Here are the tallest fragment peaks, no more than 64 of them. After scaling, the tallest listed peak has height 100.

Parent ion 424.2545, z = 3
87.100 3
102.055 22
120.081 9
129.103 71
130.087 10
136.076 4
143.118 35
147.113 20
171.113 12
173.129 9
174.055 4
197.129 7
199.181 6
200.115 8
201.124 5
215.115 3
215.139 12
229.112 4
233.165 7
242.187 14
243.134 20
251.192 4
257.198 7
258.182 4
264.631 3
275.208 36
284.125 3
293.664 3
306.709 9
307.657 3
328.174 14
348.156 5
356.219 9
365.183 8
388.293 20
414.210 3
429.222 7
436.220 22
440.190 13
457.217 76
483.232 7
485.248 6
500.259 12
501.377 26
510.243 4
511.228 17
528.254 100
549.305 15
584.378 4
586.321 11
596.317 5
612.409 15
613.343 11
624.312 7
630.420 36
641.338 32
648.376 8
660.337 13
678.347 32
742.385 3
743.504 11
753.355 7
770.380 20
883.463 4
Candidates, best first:
1) [Acetyl]-IGDISELIIKK (favoured)
2) [Acetyl]-IGDISLEIIKK (outside chance)
Two adjacent residues could be the other way round.
Neutral mass: 1269.742 Da
Fragment ions (top candidate):
m/z 102.055: immonium E
m/z 129.103: y1-H2O
m/z 130.087: y1-NH3
m/z 147.113: y1
m/z 251.192: y4 2+
m/z 257.198: y2-H2O
m/z 258.182: y2-NH3
m/z 275.208: y2
m/z 356.219: internal ELI
m/z 388.293: y3
m/z 501.377: y4
m/z 743.504: y6

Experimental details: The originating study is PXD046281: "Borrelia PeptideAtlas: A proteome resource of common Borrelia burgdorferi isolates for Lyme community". Species sampled: Borreliella burgdorferi. Conditions of this sample: run type: fraction series; strain: B31-5A4; extract: total proteome, high pH reversed-phase fractionation; fraction: fraction 3.